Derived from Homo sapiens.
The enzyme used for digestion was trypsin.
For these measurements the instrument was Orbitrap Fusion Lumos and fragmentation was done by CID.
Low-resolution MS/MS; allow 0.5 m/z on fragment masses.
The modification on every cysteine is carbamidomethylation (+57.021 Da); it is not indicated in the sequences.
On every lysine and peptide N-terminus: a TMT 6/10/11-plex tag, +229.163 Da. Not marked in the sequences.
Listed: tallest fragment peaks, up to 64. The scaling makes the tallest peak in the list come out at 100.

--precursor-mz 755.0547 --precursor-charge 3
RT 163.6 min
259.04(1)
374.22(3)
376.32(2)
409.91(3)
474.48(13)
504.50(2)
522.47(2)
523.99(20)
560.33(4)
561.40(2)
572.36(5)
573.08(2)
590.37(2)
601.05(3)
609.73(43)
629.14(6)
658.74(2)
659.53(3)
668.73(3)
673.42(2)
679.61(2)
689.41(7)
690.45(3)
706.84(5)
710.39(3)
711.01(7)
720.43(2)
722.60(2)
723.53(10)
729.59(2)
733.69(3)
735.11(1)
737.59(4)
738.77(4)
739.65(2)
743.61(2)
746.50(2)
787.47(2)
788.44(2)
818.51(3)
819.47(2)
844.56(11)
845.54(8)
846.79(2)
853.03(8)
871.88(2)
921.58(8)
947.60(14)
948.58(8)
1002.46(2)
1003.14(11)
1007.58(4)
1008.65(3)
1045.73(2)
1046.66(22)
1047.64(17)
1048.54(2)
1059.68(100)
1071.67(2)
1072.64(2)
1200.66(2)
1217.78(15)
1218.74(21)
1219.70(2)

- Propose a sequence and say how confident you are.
  SGESVEEVPLYGNLHYLQ
Confidence: secure

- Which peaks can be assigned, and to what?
  - 374.22: b2
- 474.48: b7++
- 523.99: b8++
- 560.33: y4
- 561.40: y4 13C
- 590.37: b4
- 609.73: y10++
- 629.14: b10++
- 689.41: b5
- 690.45: b5 13C
- 710.39: b11++
- 723.53: y12++
- 787.47: y6
- 818.51: b6
- 819.47: b6 13C
- 844.56: y7
- 845.54: y7 13C
- 947.60: b7
- 948.58: b7 13C
- 1007.58: y8
- 1046.66: b8
- 1047.64: b8 13C
- 1217.78: y10

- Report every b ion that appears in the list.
  b2, b4, b5, b6, b7, b8, b10 and b11.

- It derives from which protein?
  Signaling threshold-regulating transmembrane adapter 1 (SIT1, Q9Y3P8), residues 80 to 97.

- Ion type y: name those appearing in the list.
  y4, y6, y7, y8, y10 and y12.